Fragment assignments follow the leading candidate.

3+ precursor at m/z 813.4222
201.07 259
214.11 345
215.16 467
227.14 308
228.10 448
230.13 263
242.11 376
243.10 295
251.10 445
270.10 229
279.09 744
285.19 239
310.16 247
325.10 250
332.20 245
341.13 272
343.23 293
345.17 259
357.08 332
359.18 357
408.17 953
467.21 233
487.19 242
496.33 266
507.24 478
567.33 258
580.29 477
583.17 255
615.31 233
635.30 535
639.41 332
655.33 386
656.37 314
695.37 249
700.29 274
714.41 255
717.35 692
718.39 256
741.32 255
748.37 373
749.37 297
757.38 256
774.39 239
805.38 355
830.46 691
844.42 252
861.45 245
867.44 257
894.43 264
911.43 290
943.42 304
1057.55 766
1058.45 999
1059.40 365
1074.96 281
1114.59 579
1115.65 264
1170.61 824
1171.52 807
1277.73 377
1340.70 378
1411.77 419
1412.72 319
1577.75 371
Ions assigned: 467.21 is y3 | 580.29 is y4 | 717.35 is y5 | 359.18 is y5++ | 830.46 is y6 | 943.42 is y7 | 1057.55 is y8 | 1114.59 is y9 | 1277.73 is y10 | 639.41 is y10++ | 1577.75 is y13 | 279.09 is b2 | 408.17 is b3 | 507.24 is b4 | 635.30 is b5 | 805.38 is b14++ | 700.29 is y5-NH3 | 844.42 is b7-NH3 | 251.10 is a2 | 748.37 is b6 or b13++ | 861.45 is b7 or b15++ | 718.39 is y5 isotope | 1115.65 is y9 isotope
Top hit: [Formyl]-HIEVQILGDQYGNILHLYER
Certainty: uncertain, 50%
Also possible: something else, uncertain, 50%

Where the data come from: Organism: Homo sapiens. Sample details: strain: HEK293A; material: cells; genotype: co-transfected NTD-RRP1B and CTD-PP1g split TurboID; treatment: biotin labeling; time: 4 h biotin labeling; extract: streptavidin affinity purification, on-bead digestion. Digested with trypsin. The fragmentation method was HCD, and the measurements were made on LTQ Orbitrap. The fragment scans are low resolution (about ±0.5 m/z).